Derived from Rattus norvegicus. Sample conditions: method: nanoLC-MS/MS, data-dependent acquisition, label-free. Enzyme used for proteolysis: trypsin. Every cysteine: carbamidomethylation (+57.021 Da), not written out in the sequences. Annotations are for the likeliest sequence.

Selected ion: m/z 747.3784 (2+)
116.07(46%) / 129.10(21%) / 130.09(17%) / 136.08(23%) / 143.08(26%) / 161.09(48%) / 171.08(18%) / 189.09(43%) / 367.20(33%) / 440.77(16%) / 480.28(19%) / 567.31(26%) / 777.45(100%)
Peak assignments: 367.20 is y3 | 480.28 is y4 | 567.31 is y5 | 777.45 is y7 | 189.09 is b2 | 129.10 is y1-H2O | 130.09 is y1-NH3 | 171.08 is b2-H2O | 161.09 is a2 | 136.08 is immonium Y
Top candidate: STGDGDALPLSLGYK
How sure: 0.90
Modified residues: none
Formula: C65H104N16O24
Explained intensity: 80%
Bonds covered: 5 of 14
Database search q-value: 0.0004
Order not shown by the fragments: S1-T2, G3-L8, P9-L10, G13-K15